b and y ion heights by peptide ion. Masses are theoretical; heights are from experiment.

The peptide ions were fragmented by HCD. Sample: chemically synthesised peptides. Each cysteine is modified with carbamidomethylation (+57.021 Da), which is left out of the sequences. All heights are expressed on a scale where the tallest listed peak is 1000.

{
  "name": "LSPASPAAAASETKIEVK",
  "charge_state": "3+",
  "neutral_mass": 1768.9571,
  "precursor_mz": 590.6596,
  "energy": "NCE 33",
  "MZ": [1401.758, 1314.726, 1217.674, 1146.636, 1075.599, 1004.562, 933.525, 846.493, 828.944, 812.433, 785.428, 736.901, 717.451, 701.383, 698.378, 657.867, 616.403, 609.340, 573.822, 553.298, 538.303, 502.785, 488.308, 467.266, 456.245, 423.750, 375.224, 359.229, 308.705, 246.181, 201.123, 147.113],
  "rel": [22, 144, 88, 175, 256, 286, 341, 120, 41, 10, 348, 314, 159, 701, 9, 1000, 81, 131, 152, 30, 95, 86, 99, 128, 10, 8, 76, 58, 8, 332, 261, 195],
  "annotation": ["y14", "y13", "y12", "y11", "y10", "y9", "y8", "y7", "y17^2", "b17^2", "y16^2", "y15^2", "y6", "y14^2", "b15^2", "y13^2", "y5", "y12^2", "y11^2", "b6", "y10^2", "y9^2", "y4", "y8^2", "b5", "y7^2", "y3", "y6^2", "y5^2", "y2", "b2", "y1"]
}

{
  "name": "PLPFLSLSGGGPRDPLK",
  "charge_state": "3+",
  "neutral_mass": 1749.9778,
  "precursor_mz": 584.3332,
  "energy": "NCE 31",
  "MZ": [1394.743, 1296.727, 1183.643, 1096.611, 983.527, 896.495, 839.473, 782.452, 770.928, 725.430, 722.401, 697.875, 648.867, 640.362, 592.325, 568.349, 548.809, 492.267, 472.277, 455.265, 448.751, 357.250, 308.197, 260.197, 211.144, 147.113],
  "rel": [10, 15, 43, 22, 80, 43, 21, 10, 1000, 14, 183, 38, 310, 9, 188, 14, 37, 35, 5, 12, 6, 430, 12, 28, 336, 107],
  "annotation": ["b14", "y13", "y12", "y11", "y10", "y9", "y8", "y7", "y15^2", "y6", "y14^2", "b14^2", "y13^2", "b13^2", "y12^2", "b5", "y11^2", "y10^2", "y4", "b4", "y9^2", "y3", "b3", "y2", "b2", "y1"]
}

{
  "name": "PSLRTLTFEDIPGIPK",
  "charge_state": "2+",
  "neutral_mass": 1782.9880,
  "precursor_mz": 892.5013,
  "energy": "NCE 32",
  "MZ": [1540.837, 1427.753, 1273.679, 1160.595, 1045.568, 770.922, 769.457, 714.380, 685.869, 624.408, 580.801, 523.287, 511.324, 357.250, 244.166, 147.113],
  "rel": [388, 199, 346, 794, 75, 54, 60, 82, 40, 88, 341, 41, 203, 54, 1000, 226],
  "annotation": ["b14", "b13", "b11", "b10", "b9", "b14^2", "b7", "b13^2", "b12^2", "y6", "b10^2", "b9^2", "y5", "y3", "y2", "y1"]
}

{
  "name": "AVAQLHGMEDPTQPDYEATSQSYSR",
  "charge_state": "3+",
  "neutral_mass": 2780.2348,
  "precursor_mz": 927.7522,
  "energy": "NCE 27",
  "MZ": [1632.714, 1590.722, 1531.666, 1403.607, 1378.642, 1306.555, 1306.072, 1250.583, 1191.528, 1149.536, 1052.483, 1028.464, 1027.960, 977.436, 941.917, 937.456, 899.422, 877.396, 865.387, 828.385, 808.413, 795.865, 766.337, 738.351, 727.337, 702.307, 689.825, 677.373, 640.305, 625.795, 620.352, 596.267, 575.271, 526.745, 512.246, 483.293, 425.214, 370.208, 262.151, 242.150, 175.119, 171.113],
  "rel": [8, 24, 29, 1000, 575, 100, 21, 152, 170, 18, 695, 330, 16, 12, 17, 180, 513, 26, 102, 399, 90, 14, 34, 9, 308, 891, 134, 15, 150, 118, 81, 38, 67, 63, 165, 16, 63, 23, 84, 18, 31, 95],
  "annotation": ["y14", "b15", "y13", "y12", "b13", "y11", "y23^2", "b12", "y10", "b11", "b10", "y9", "b19^2", "b18^2", "b17^2", "b9", "y8", "b16^2", "y15^2", "y7", "b8", "b15^2", "y13^2", "b14^2", "y6", "y12^2", "b13^2", "b7", "y5", "b12^2", "b6", "y10^2", "b11^2", "b10^2", "y4", "b5", "y3", "b4", "y2", "b3", "y1", "b2"]
}